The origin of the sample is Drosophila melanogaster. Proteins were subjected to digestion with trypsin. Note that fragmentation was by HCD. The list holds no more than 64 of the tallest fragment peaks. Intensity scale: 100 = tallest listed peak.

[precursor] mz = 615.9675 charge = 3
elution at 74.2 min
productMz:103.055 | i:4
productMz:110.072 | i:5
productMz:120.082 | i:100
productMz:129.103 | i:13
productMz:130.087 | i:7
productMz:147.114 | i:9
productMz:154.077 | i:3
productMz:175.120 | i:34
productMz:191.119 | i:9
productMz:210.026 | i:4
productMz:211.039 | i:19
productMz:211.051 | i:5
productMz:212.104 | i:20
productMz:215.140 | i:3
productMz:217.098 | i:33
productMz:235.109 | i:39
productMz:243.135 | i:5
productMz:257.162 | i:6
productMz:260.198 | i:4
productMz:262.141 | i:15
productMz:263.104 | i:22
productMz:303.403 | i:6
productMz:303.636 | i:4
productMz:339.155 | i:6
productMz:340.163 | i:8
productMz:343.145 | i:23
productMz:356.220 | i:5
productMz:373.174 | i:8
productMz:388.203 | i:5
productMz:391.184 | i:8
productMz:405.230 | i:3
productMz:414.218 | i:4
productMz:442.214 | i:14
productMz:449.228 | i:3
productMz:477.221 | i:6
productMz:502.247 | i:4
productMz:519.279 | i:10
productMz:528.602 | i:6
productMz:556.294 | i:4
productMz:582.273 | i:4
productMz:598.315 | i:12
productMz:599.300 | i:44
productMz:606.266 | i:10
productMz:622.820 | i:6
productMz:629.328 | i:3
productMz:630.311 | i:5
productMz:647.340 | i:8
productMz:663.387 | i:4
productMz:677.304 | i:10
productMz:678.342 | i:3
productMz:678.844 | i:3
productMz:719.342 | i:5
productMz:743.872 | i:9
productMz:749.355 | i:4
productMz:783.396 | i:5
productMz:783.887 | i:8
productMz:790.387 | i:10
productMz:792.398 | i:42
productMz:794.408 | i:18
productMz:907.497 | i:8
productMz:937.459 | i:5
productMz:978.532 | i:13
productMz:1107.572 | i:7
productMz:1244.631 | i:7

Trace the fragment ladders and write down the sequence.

With m/z 615.9675 and charge 3+, the precursor has a neutral mass of 1844.881 Da.

y series, C-terminal end first, starting from the mass of water plus a proton (19.018):
y1 147.114: +128.096 = K
y2 262.141: +115.027 = D
y3 391.184: +129.043 = E
y4 519.279: +128.095 = K
y5 647.340: +128.061 = Q
y6 794.408: +147.068 = F
y7 907.497: +113.089 = L/I
y8 978.532: +71.035 = A
y9 1107.572: +129.040 = E
y10 1244.631: +137.059 = H
From the final y ion to the full peptide (MH+): 601.26 = a stretch of undetermined residues

Result: [601.26]HEALFQKEDK, incomplete where a mass is shown. Leu and Ile weigh the same, so both are written L.

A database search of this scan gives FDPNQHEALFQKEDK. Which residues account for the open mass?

FDPNQ weighs 601.250, for the gap of 601.26.
The whole peptide comes to 1844.869 Da, against 1844.881 measured.

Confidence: 0.99
Annotated peaks: [(110.072, "Imm-H"), (120.082, "Imm-F"), (129.103, "y_1-H2O"), (130.087, "y_1-NH3"), (147.114, "y_1"), (212.104, "internal PN"), (235.109, "a_2"), (257.162, "internal QK"), (262.141, "y_2"), (263.104, "b_2"), (340.163, "internal PNQ"), (373.174, "y_3-H2O"), (391.184, "y_3"), (477.221, "internal PNQH"), (519.279, "y_4"), (528.602, "y_13^3+"), (606.266, "internal PNQHE"), (622.820, "y_10^2+"), (629.328, "y_5-H2O"), (630.311, "y_5-NH3"), (647.340, "y_5"), (677.304, "internal PNQHEA"), (678.342, "y_11-NH3^2+"), (678.844, "y_11-NH3^2+ isotope"), (743.872, "y_12^2+"), (783.396, "y_13-H2O^2+"), (783.887, "y_13-NH3^2+"), (792.398, "y_13^2+"), (794.408, "y_6"), (907.497, "y_7"), (978.532, "y_8"), (1107.572, "y_9"), (1244.631, "y_10")]